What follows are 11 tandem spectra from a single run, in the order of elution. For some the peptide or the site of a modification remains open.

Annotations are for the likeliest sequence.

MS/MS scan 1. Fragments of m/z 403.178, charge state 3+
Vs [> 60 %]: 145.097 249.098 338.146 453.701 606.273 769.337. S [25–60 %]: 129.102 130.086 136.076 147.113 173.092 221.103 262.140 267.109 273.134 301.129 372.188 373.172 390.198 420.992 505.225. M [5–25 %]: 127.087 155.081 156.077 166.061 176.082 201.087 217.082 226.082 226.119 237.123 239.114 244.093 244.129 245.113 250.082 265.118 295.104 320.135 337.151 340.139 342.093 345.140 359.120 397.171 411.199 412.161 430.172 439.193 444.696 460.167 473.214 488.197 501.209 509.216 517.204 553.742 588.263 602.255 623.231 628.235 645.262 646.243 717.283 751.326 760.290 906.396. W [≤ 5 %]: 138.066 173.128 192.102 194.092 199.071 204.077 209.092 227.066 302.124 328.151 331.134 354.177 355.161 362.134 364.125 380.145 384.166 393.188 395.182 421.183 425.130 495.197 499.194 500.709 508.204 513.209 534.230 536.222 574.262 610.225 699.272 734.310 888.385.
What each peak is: 769.337 y6, 606.273 y5, 145.097 a2, 453.701 y7 2+, 249.098 EH-H2O internal, 338.146 AEH internal, 373.172 y3-NH3, 267.109 EH internal, 262.140 y2, 301.129 HY internal, 136.076 Y immonium, 147.113 y1, 505.225 y4, 173.092 b2, 129.102 y1-H2O, 130.086 y1-NH3, 390.198 y3, 372.188 y3-H2O, 273.134 HY-CO internal, 244.093 DQ internal, 320.135 AEH-H2O internal, 517.204 HYTD internal, 430.172 EHY internal, 906.396 y7, 265.118 YT internal, 412.161 EHY-H2O internal, 155.081 b2-H2O, 501.209 AEHY internal, 460.167 TDQD internal, 751.326 y6-H2O, 239.114 EH-CO internal, 359.120 DQD internal, 553.742 y9 2+, 397.171 precursor-H2O 3+, 602.255 b5, 244.129 y2-H2O, 509.216 y8-H2O 2+, 588.263 y5-H2O, 439.193 b4, 237.123 YT-CO internal, 345.140 TDQ internal, 217.082 TD internal, 488.197 y4-NH3, 245.113 y2-NH3, 444.696 y7-H2O 2+, 201.087 AE internal, 411.199 a4, 362.134 YTD-H2O internal, 508.204 YTDQ internal, 888.385 y7-H2O, 421.183 b4-H2O, 380.145 YTD internal, 574.262 a5, 199.071 TD-H2O internal
Putative peptide: TAEHYTDQDK
Confidence in the match: secure

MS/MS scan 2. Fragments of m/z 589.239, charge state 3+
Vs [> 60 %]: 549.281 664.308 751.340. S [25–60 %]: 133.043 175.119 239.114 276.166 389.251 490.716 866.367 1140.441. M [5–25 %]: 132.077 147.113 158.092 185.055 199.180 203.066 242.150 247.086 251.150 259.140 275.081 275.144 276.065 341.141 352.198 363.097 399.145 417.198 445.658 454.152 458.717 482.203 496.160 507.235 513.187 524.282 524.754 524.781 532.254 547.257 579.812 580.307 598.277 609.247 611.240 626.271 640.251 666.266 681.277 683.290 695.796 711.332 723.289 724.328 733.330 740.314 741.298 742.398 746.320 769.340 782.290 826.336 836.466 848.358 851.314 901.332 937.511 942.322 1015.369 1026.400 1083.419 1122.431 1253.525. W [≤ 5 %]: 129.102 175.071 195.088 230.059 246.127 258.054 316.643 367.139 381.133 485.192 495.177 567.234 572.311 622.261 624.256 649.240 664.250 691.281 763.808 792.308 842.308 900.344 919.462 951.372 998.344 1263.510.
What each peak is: 549.281 y4, 751.340 y6, 664.308 y5, 276.166 y2, 866.367 y7, 389.251 y3, 1140.441 y10, 133.043 C(cam) immonium, 175.119 y1, 239.114 TH internal, 1253.525 y11, 746.320 y13 2+, 275.081 b2, 352.198 THL internal, 695.796 y12 2+, 826.336 y14 2+, 626.271 b5, 740.314 b7, 513.187 b4, 848.358 y7-H2O, 275.144 y4 2+, 276.065 C(cam)D internal, 1083.419 y9, 399.145 C(cam)TH internal, 733.330 y6-H2O, 203.066 DS internal, 723.289 b7-NH3, 251.150 HL internal, 259.140 y2-NH3, 1015.369 b9, 598.277 a5, 496.160 b4-NH3, 185.055 DS-H2O internal, 532.254 y4-NH3, 158.092 y1-NH3, 609.247 b5-NH3, 363.097 C(cam)DS internal, 683.290 b6, 666.266 b6-NH3, 1026.400 y8, 247.086 a2, 1122.431 y10-H2O, 175.071 DS-CO internal, 495.177 b4-H2O, 258.054 b2-NH3, 998.344 b9-NH3, 381.133 C(cam)TH-H2O internal, 900.344 b8, 485.192 a4
Putative peptide: NC(cam)THLGGC(cam)DSDC(cam)LTR
Confidence in the match: secure

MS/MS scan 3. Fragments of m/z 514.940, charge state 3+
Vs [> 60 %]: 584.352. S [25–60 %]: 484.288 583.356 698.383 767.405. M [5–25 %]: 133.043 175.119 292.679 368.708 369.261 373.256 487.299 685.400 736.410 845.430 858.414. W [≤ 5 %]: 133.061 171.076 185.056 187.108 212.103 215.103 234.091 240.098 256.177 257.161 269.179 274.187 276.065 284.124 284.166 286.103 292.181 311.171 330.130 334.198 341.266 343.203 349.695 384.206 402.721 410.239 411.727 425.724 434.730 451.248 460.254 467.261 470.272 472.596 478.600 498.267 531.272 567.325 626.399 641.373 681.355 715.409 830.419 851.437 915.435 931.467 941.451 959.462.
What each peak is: 584.352 y5, 484.288 b4, 698.383 b6, 583.356 b5, 292.679 y5 2+, 487.299 y4, 685.400 y6, 858.414 b7, 369.261 b3, 175.119 y1, 845.430 y7, 373.256 y3, 133.043 C(cam) immonium, 567.325 y5-NH3, 311.171 PNV internal, 212.103 PN internal, 959.462 b8, 931.467 a8, 274.187 y2, 470.272 y4-NH3, 215.103 DV internal, 256.177 b2, 284.166 y5-NH3 2+, 467.261 b4-NH3, 941.451 b8-H2O, 334.198 y6-H2O 2+, 341.266 a3, 681.355 b6-NH3, 330.130 DVD internal, 343.203 y6 2+, 349.695 b6 2+, 187.108 DV-CO internal, 276.065 DC(cam) internal, 830.419 a7, 292.181 b5 2+, 410.239 PNVV internal, 257.161 y2-NH3
Putative peptide: RVIDVDC(cam)TPNVVR
Confidence in the match: secure

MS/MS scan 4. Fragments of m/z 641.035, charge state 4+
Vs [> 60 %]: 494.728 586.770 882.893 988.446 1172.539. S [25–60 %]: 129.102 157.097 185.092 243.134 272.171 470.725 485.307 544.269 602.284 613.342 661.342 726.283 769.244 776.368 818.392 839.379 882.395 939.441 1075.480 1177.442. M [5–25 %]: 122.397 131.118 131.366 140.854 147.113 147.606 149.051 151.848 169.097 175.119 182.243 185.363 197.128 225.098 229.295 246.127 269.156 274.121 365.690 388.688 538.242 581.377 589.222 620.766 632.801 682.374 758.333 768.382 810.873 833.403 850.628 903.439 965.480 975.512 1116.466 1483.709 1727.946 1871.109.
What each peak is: 586.770 y10 2+, 494.728 y8 2+, 1172.539 y10, 988.446 y8, 776.368 y6, 661.342 y5, 1075.480 y9, 589.222 QYC(cam)H internal, 388.688 y6 2+, 274.121 b2, 538.242 y9 2+, 175.119 y1, 246.127 a2
Putative peptide: IC(cam)QYC(cam)HLEADVPSPDDHSVYR
Confidence in the match: probable

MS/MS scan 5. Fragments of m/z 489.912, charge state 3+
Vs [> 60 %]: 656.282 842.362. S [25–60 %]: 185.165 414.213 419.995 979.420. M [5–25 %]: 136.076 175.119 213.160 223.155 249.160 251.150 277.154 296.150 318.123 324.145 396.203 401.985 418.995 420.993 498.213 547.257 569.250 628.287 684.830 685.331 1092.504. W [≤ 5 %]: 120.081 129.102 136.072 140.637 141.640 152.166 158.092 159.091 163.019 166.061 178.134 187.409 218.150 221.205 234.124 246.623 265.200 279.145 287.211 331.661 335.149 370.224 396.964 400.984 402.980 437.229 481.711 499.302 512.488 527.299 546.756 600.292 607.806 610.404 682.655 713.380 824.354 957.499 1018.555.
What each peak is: 842.362 y6, 656.282 y5, 185.165 a2, 414.213 YLH internal, 979.420 y7, 136.076 Y immonium, 249.160 LY-CO internal, 324.145 HW internal, 251.150 LH internal, 569.250 y4, 213.160 b2, 296.150 HW-CO internal, 628.287 y9 2+, 277.154 LY internal, 175.119 y1, 685.331 y10 2+ isotope, 684.830 y10 2+, 498.213 y3, 547.257 y8 2+ isotope, 223.155 LH-CO internal, 318.123 y2-NH3, 1092.504 y8, 546.756 y8 2+, 335.149 y2, 437.229 LHW internal, 824.354 y6-H2O, 527.299 LYLH internal, 158.092 y1-NH3, 159.091 W immonium, 600.292 YLHW internal
Putative peptide: VLYLHWSAYC(cam)R
Confidence in the match: secure

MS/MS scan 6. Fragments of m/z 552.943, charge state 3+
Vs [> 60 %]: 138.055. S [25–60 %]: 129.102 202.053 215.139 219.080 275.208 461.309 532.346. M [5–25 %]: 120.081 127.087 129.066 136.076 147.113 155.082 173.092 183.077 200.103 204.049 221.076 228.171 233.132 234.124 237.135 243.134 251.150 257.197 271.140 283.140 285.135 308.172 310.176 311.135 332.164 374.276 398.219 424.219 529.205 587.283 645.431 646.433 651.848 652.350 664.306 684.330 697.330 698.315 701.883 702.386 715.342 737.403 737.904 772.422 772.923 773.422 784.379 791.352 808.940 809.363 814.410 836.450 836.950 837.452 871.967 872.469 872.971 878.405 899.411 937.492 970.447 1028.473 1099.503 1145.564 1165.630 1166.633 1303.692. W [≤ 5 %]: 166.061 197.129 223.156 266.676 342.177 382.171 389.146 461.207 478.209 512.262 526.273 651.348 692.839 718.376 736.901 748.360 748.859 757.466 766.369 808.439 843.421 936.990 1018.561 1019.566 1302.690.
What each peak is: 129.102 y1-H2O, 234.124 a2, 587.283 y4, 715.342 y5, 698.315 y5-NH3, 1145.564 y9, 120.081 F immonium, 147.113 y1, 424.219 y3, 310.176 y2, 136.076 Y immonium, 814.410 y6, 843.421 b7, 512.262 b4
Putative peptide: NFLHPSFVQYNYK
Confidence in the match: probable

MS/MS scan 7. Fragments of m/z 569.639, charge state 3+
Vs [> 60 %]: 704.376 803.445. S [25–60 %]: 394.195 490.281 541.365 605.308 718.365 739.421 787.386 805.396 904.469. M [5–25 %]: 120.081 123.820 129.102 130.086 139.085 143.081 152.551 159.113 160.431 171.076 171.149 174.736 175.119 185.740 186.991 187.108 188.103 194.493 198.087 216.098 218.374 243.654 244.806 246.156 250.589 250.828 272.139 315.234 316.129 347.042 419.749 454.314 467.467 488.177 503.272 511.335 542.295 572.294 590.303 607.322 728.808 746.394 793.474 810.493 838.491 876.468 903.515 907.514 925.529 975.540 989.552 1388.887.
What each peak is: 803.445 y7, 704.376 y6, 605.308 y5, 787.386 b7-H2O, 805.396 b7, 904.469 b8, 394.195 b7-H2O 2+, 490.281 y4, 718.365 b6, 175.119 y1, 989.552 y9, 503.272 b4, 590.303 b5, 159.113 SV-CO internal, 120.081 F immonium, 187.108 SV internal, 216.098 SQ internal, 572.294 b5-H2O, 246.156 y2, 876.468 a8, 198.087 SQ-H2O internal, 188.103 SQ-CO internal
Putative peptide: RQFASQSVVVDMLAR
Confidence in the match: secure

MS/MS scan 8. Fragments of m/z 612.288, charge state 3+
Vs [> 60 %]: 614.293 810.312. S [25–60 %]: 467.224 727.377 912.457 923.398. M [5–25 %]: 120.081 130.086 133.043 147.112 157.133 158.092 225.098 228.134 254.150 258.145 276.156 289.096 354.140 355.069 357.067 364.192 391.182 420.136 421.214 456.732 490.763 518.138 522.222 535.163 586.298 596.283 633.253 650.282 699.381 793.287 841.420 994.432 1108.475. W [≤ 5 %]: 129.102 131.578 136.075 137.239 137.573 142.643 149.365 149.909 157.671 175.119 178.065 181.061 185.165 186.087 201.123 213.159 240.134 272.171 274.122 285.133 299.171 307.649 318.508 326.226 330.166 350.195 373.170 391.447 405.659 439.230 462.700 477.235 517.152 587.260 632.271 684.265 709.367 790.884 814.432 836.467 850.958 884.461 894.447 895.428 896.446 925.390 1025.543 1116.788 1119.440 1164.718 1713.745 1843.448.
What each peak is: 614.293 b5, 810.312 y6, 727.377 b6, 467.224 b4, 912.457 b8, 923.398 y7, 841.420 b7, 522.222 y4, 289.096 C(cam)Q internal, 391.182 y3, 1108.475 y9, 586.298 a5, 994.432 y8, 120.081 F immonium, 650.282 y5, 228.134 IN internal, 364.192 b6 2+, 276.156 y2, 596.283 b5-H2O, 258.145 y2-H2O, 535.163 C(cam)QMD internal, 456.732 b8 2+, 633.253 y5-NH3, 225.098 b2, 793.287 y6-NH3, 354.140 b3, 699.381 a6, 420.136 C(cam)QM internal, 147.112 y1, 421.214 b7 2+, 133.043 C(cam) immonium, 130.086 y1-NH3, 158.092 NA-CO internal, 709.367 b6-H2O, 186.087 NA internal, 632.271 y5-H2O, 299.171 INA internal, 129.102 y1-H2O, 274.122 IC(cam) internal, 884.461 a8, 1025.543 b9, 330.166 SEL internal, 405.659 y6 2+, 894.447 b8-H2O, 439.230 a4, 895.428 b8-NH3, 477.235 SELF internal, 373.170 y3-H2O, 307.649 b5 2+
Putative peptide: HSELFINAIC(cam)QMDEK
Confidence in the match: secure

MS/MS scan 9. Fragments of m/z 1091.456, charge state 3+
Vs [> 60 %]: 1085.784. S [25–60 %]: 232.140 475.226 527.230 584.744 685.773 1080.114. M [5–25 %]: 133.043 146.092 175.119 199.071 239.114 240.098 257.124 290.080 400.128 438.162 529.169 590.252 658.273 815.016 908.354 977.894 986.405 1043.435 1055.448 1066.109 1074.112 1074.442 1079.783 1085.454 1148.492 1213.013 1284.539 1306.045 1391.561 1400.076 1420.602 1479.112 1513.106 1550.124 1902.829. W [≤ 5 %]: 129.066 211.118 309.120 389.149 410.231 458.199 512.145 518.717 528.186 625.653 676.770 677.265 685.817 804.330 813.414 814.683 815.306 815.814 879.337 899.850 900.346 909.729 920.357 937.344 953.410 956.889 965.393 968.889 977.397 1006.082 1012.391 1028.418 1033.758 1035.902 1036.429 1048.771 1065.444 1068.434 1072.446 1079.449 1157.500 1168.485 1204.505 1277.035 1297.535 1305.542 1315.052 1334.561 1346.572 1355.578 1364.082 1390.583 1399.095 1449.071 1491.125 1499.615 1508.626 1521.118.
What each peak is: 1085.784 precursor-NH3 3+, 527.230 y8 2+, 584.744 y9 2+, 685.773 y11 2+, 475.226 y4, 232.140 y2, 1085.454 precursor-H2O 3+, 400.128 b3-NH3, 986.405 y16 2+, 977.894 y16-NH3 2+, 1306.045 y22-NH3 2+, 290.080 C(cam)E internal, 240.098 b2-NH3, 908.354 y15 2+, 529.169 b4-NH3, 175.119 y1, 239.114 b2-H2O, 1284.539 b11-NH3, 257.124 b2, 590.252 y5, 1902.829 b16, 1148.492 y19-NH3 2+, 1055.448 b9-H2O, 133.043 C(cam) immonium, 1213.013 y20-NH3 2+, 389.149 C(cam)EV internal, 1006.082 y25 3+, 528.186 b4-H2O, 677.265 y11-NH3 2+, 1355.578 y23-NH3 2+, 676.770 y11-H2O 2+, 977.397 y16-H2O 2+, 1499.615 y25-H2O 2+, 1168.485 y9, 458.199 y4-NH3, 1048.771 y26 3+, 1508.626 y25 2+, 1364.082 y23 2+, 1036.429 y8-NH3, 815.814 y14 2+ isotope, 1521.118 b25 2+, 1305.542 y22-H2O 2+, 518.717 y8-NH3 2+, 815.306 y14 2+, 1277.035 y21-H2O 2+
Putative peptide: QQC(cam)EVGEELIDRWGSDSDDC(cam)FRDNEGR
Confidence in the match: probable

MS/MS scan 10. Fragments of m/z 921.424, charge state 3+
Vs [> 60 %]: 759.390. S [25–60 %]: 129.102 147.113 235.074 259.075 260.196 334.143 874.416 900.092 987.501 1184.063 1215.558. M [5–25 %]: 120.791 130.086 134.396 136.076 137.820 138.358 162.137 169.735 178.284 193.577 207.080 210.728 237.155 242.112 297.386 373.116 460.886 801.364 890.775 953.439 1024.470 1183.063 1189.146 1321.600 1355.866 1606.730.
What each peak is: 759.390 y7, 874.416 y8, 987.501 y9, 900.092 precursor-CH4SO 3+, 260.196 y2, 235.074 b2, 129.102 y1-H2O, 334.143 b3, 147.113 y1, 130.086 y1-NH3, 1321.600 b11-CH4SO, 207.080 a2, 242.112 GPS internal
Putative peptide: M(ox)SVEDFDRLFEM(ox)DKIDGPSEEIK
Confidence in the match: probable

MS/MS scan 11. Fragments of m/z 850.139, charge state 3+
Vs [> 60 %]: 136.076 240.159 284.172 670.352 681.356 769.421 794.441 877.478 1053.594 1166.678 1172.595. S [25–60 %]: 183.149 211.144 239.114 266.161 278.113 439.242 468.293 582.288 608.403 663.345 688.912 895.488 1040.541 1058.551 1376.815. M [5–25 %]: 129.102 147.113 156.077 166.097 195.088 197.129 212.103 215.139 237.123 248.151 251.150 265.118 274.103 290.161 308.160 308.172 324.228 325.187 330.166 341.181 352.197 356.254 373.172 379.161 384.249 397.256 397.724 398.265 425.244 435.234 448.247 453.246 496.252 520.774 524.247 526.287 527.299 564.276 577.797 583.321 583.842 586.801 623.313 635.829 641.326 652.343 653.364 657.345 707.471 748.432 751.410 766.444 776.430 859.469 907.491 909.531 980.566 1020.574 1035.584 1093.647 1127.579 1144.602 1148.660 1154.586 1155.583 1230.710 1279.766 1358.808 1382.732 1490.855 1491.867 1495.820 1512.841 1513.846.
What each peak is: -
Putative peptide: not identified

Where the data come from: The digest was prepared with trypsin. These spectra were measured on Q Exactive.